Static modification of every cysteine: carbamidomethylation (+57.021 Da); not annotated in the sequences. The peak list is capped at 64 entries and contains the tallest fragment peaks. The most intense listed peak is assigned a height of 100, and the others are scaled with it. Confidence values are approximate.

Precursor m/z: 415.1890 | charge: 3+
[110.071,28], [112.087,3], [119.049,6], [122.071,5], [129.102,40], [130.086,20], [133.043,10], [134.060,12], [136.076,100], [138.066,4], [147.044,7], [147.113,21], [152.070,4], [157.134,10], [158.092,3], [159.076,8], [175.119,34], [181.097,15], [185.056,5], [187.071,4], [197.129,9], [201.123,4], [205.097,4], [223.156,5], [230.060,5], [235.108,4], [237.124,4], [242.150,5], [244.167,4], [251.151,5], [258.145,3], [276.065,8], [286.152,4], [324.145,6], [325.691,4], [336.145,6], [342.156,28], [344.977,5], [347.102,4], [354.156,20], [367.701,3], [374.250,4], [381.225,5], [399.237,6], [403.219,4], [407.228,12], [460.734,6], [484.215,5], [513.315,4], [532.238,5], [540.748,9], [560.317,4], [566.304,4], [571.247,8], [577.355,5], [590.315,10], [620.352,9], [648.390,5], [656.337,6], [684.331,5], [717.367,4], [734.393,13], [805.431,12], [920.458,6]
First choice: YCDANGRPYK
ID confidence: 99%
Modifications: only the fixed ones
Calculated monoisotopic mass: 1242.5452 Da
Explained intensity: 45%
Observed mass: 1242.545 Da
Residues whose order the peaks leave open: G6-R7, P8-Y9
Explained peaks: 147.113 is y1; 407.228 is y3; 620.352 is y5; 734.393 is y6; 367.701 is y6++; 805.431 is y7; 403.219 is y7++; 920.458 is y8; 460.734 is y8++; 540.748 is y9++; 129.102 is y1-H2O; 130.086 is y1-NH3; 717.367 is y6-NH3; 532.238 is y9-NH3++; 347.102 is internal CDA; 112.087 is immonium R-NH3; 133.043 is immonium C(cam); 136.076 is immonium Y

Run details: The enzyme used for digestion was trypsin. Tandem mass spectra were obtained on Orbitrap Exploris 480 by means of HCD fragmentation.